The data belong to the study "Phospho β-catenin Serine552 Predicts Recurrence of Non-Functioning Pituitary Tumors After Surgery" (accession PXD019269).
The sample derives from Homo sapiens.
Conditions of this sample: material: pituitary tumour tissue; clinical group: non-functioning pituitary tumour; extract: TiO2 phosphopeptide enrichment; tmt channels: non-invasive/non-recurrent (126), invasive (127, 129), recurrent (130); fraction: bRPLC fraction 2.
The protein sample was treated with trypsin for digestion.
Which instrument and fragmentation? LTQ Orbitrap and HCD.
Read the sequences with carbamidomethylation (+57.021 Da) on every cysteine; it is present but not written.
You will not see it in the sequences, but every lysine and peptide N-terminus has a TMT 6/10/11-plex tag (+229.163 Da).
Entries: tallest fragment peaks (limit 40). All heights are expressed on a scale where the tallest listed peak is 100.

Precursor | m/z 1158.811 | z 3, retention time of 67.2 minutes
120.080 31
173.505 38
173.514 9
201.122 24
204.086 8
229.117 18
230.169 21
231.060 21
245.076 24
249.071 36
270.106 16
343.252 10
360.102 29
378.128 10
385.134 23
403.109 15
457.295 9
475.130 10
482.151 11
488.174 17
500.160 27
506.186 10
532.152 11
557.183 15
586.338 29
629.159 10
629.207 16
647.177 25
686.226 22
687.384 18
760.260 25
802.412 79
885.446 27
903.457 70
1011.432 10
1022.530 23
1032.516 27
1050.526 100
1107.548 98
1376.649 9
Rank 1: INETDTFGPGDDDEIQFDDIGDDDEDIDD
Posterior probability: 0.90
Mods: only the fixed ones
Chemical formula: C141[13C]4H209N32[15N]O66
Intensity explained: 81%
Bonds covered: 10 of 28
Precursor neutral mass: 3473.411 Da
Termini: one end was not made by the enzyme
Residues whose order the peaks leave open: P9-D11, D12-I27
Assigned peaks:
120.080 31 imm(F)
173.505 38 ?
173.514 9 ?
201.122 24 internal DI-CO
204.086 8 ?
229.117 18 internal DI
230.169 21 tag ion
231.060 21 y2-H2O
245.076 24 internal DE
249.071 36 y2
270.106 16 internal PGD
343.252 10 b1
360.102 29 internal DDE
378.128 10 internal FDD
385.134 23 internal PGDD
403.109 15 internal GDDD
457.295 9 b2
475.130 10 internal DDDE
482.151 11 ?
488.174 17 ?
500.160 27 internal PGDDD
506.186 10 internal QFDD
532.152 11 ?
557.183 15 ?
586.338 29 b3
629.159 10 ?
629.207 16 internal PGDDDE
647.177 25 ?
686.226 22 ?
687.384 18 b4
760.260 25 ?
802.412 79 b5
885.446 27 b6-H2O
903.457 70 b6
1011.432 10 ?
1022.530 23 a7
1032.516 27 b7-H2O
1050.526 100 b7
1107.548 98 b8
1376.649 9 b11